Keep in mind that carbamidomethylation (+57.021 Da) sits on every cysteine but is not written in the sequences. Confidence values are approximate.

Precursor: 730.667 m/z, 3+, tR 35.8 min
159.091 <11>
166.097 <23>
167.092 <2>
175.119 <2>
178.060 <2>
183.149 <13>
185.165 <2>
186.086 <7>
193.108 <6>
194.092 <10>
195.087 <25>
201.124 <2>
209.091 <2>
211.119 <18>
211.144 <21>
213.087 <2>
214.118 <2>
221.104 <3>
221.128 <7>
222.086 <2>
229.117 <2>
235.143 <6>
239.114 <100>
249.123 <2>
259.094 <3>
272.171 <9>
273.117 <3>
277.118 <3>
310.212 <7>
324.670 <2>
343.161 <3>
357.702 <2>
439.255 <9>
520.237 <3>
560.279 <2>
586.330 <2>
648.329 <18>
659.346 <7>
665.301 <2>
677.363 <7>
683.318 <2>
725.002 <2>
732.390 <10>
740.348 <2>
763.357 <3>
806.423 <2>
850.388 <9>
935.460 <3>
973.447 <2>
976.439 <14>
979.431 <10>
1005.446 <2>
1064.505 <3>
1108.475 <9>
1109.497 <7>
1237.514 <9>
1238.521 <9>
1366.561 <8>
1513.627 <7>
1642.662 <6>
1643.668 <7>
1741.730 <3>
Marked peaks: y4 = 520.237, y5 +K = 648.329, y5^2 = 324.670, y6 +D = 763.357, y7 +S = 850.388, y8 +E = 979.431, y9 +E = 1108.475, y10 +E = 1237.514, y11 +E = 1366.561, y12 +F = 1513.627, y13 +E = 1642.662, y14 +V = 1741.730, y16^2 +PL = 976.439, b2 +HT = 239.114, b6 = 677.363, b2-18 = 221.104, b6-18 = 659.346, b7-18 = 806.423, b8-18 = 935.460, b9-18 = 1064.505, a2 = 211.119, int. PL-28 = 183.149, int. VE-28 = 201.124, int. PL = 211.144, int. VE = 229.117, int. EF-28 = 249.123, int. EE = 259.094, int. EF = 277.118, int. PLV = 310.212, int. PLVE = 439.255, y10 M+1 = 1238.521, y13 M+1 = 1643.668
Top hit: HTPLVEFEEEESDKRESE
P(correct): 99%
Elemental formula: C92H140N24O38 | Cleavages seen: 12 of 17 | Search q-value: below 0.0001 | Residues the ladder does not order: H1-T2, P3-L4, R15-E18

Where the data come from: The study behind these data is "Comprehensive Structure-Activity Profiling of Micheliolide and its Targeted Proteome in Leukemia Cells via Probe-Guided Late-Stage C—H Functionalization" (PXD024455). This one is from Homo sapiens. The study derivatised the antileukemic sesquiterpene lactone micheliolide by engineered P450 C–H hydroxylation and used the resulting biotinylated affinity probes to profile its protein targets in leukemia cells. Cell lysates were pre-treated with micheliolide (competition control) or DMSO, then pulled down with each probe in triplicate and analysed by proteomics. Conditions of this sample: strain: M9-ENL1; material: cell lysate; extract: neutravidin pull-down with biotinylated micheliolide probe. Protease: trypsin. Setup: Q Exactive Plus, HCD.